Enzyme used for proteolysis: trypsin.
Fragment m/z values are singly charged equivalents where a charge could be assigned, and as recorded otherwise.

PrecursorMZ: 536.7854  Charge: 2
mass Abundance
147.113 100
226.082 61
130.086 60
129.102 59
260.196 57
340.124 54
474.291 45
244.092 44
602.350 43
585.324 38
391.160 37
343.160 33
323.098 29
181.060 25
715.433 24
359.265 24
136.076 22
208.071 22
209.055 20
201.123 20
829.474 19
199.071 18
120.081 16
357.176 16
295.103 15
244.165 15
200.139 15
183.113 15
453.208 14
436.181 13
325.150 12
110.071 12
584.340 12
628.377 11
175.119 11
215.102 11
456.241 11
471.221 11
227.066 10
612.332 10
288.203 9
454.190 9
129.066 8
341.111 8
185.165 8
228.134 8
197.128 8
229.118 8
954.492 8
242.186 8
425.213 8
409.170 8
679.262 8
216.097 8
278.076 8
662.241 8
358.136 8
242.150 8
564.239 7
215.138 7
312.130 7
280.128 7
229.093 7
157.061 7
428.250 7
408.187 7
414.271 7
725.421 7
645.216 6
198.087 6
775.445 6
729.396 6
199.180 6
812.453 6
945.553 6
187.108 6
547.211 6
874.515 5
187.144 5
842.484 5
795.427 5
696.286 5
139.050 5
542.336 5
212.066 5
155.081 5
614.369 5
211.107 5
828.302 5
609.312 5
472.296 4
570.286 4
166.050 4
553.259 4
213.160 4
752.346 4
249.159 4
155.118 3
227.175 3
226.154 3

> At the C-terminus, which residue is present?
Lysine, symbol K.

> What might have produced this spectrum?
* ENNLQDVIK, 99%

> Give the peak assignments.
147.113 y_1, 226.082 b_2-H2O, 130.086 y_1-NH3, 129.102 y_1-H2O, 260.196 y_2, 340.124 b_3-H2O, 474.291 y_4, 244.092 b_2, 602.350 y_5, 585.324 y_5-NH3, 343.160 int QDV, 715.433 y_6, 359.265 y_3, 829.474 y_7, 357.176 int LQD, 200.139 int NL-CO, 453.208 b_4-H2O, 584.340 y_5-H2O, 215.102 int DV, 456.241 int LQDV, 471.221 b_4, 227.066 b_2-NH3, 454.190 b_4-NH3, 341.111 b_3-NH3, 185.165 int VI-CO, 228.134 int NL, 242.186 y_2-H2O, 216.097 a_2, 358.136 b_3, 242.150 int LQ, 229.093 int NN, 812.453 y_7-NH3, 187.108 int DV-CO, 213.160 int VI

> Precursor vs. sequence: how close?
A theoretical m/z of 536.7853 puts the error at +0.2 ppm.

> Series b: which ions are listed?
b2, b3 and b4.

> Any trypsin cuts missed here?
There are none.

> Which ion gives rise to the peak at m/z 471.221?
m/z 471.221 represents b_4, namely the first 4 residues (ENNL), charge 1+.